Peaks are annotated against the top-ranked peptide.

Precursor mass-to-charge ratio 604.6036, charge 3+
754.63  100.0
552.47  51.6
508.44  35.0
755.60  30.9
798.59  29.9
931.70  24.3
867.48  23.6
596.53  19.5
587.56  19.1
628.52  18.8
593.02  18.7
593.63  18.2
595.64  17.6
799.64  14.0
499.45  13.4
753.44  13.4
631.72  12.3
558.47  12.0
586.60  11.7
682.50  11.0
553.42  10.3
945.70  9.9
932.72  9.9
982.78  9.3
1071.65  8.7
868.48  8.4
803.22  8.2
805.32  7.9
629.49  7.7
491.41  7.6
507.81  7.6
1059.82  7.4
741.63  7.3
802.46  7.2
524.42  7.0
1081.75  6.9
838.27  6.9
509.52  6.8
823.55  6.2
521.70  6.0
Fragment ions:
| m/z | ion |
|---|---|
| 499.45 | y5+ |
| 628.52 | y6+ |
| 741.63 | y7+ |
| 798.59 | y8+ |
| 945.70 | y9+ |
| 1059.82 | y10+ |
| 802.46 | y15++ |
| 838.27 | y16++ |
| 682.50 | b6+ |
| 753.44 | b7+ |
| 867.48 | b8+ |
| 507.81 | b9++ |
| 1071.65 | b10+ |
| 593.02 | b11++ |
| 754.63 | b14++ |
| 805.32 | b15++ |
| 629.49 | y6+ M+1 |
| 799.64 | y8+ M+1 |
| 868.48 | b8+ M+1 |
Suggested sequence: HADEDNANFGIEGHTGK (0.99)
Modifications: none
Calculated monoisotopic mass: 1810.7871 Da
Precursor error: +1.1 ppm
Intensity explained: 49%
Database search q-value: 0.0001
Measured neutral mass: 1810.789 Da

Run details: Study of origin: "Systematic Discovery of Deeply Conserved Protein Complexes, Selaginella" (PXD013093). Sampled organism(s): Selaginella moellendorffii. The digest was prepared with trypsin. Analysis was carried out on Orbitrap Fusion Lumos. The fragment scans are low resolution (about ±0.5 m/z).